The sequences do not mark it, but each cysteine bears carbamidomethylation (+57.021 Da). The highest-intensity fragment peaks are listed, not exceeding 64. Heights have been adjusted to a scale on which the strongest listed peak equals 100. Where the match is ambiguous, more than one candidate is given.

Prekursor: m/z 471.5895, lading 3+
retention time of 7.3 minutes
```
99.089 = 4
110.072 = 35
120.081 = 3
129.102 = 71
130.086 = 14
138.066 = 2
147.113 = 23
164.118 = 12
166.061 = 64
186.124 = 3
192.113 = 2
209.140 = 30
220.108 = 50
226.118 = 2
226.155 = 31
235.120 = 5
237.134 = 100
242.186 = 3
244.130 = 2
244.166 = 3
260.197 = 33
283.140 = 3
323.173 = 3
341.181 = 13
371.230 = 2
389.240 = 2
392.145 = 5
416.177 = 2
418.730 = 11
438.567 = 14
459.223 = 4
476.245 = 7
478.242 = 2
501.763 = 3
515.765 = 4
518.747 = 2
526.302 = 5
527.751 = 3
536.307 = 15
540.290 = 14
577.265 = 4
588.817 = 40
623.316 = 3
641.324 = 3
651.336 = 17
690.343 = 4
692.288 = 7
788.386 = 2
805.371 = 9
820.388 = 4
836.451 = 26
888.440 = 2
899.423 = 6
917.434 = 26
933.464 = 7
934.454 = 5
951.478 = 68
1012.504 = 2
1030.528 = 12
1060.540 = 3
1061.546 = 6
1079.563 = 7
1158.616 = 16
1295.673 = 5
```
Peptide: VHPKN[+0.9840]GKDFEIK (99%)
Modified residues: deamidation on N5 | Monoisotopic mass: 1411.7460 Da | Error: +0.5 ppm | Bond coverage: 10 of 11 | Neutral mass: 1411.747 Da | Order not fixed by the main ion series: G6-K7
Annotated peaks: imm(H) at 110.072, imm(F) at 120.081, y1-H2O at 129.102, y1-NH3 at 130.086, y1 at 147.113, int GK at 186.124, a2 at 209.140, int PK at 226.155, int HP at 235.120, b2 at 237.134, y2-H2O at 242.186, int KN[+0.9840] at 244.130, y2 at 260.197, int PKN[+0.9840] at 341.181, y3-H2O at 371.230, y3 at 389.240, int DFE at 392.145, int N[+0.9840]GKD at 416.177, y7 2+ at 418.730, y11 3+ at 438.567, y8 2+ at 476.245, int HPKN[+0.9840] at 478.242, int PKN[+0.9840]GK at 526.302, y4 at 536.307, y9 2+ at 540.290, y10 2+ at 588.817, int PKN[+0.9840]GKD at 641.324, y5 at 651.336, y7 at 836.451, y8-H2O at 933.464, y8-NH3 at 934.454, y8 at 951.478, y9 at 1079.563, y10-H2O at 1158.616, y11-H2O at 1295.673

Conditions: Species of origin: Sordaria macrospora. Conditions of this sample: strain: R19027 (wild type); genotype: wild type; genome: PRJNA391581; material: mycelium; time: 7 days; medium: BMM liquid medium; method: trypsin digestion, pH 8. Digest: trypsin.